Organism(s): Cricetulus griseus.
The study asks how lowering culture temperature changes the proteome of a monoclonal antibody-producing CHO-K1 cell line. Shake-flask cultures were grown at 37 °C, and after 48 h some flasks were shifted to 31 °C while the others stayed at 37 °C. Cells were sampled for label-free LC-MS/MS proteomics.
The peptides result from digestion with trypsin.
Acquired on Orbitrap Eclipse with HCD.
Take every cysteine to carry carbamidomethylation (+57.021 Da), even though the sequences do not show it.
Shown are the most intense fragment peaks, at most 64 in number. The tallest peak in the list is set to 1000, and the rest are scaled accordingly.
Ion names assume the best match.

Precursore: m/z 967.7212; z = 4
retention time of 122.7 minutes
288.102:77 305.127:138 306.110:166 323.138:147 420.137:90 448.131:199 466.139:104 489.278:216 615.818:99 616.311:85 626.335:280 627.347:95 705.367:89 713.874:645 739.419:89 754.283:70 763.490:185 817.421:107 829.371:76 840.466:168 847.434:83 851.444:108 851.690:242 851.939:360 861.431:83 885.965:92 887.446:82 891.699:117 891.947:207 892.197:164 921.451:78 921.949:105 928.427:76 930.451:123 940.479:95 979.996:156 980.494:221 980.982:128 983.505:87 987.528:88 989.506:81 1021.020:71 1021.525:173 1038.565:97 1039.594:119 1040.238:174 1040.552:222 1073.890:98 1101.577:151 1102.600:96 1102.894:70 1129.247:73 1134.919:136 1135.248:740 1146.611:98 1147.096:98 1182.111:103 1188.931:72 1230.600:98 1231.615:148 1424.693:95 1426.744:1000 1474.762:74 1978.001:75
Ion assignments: 1426.744 is y13; 713.874 is y13++; 626.335 is y6; 489.278 is y5; 448.131 is b4-H2O; 840.466 is y8; 306.110 is b3; 1101.577 is y10; 1134.919 is y33+++; 466.139 is b4; 615.818 is y11++; 1230.600 is y11; 885.965 is y17++; 739.419 is y7; 705.367 is y13-NH3++; 987.528 is y9; 983.505 is y19-H2O++; 288.102 is b3-H2O; 1021.020 is y20++
Top candidate: SMSCPSTGLEEDVLAHIGNVASSVPVENFTIHGGLSR
Confidence: highly likely
Modifications: only the fixed ones
Elemental formula: C164H263N47O57S2
Share of listed intensity explained: 39%
Backbone bonds with an ion: 12 of 36
Neutral mass: 3866.856 Da
Order not fixed by the main ion series: S1-S3, P5-I17, G18-V20, A21-V24, P25-V26, G33-R37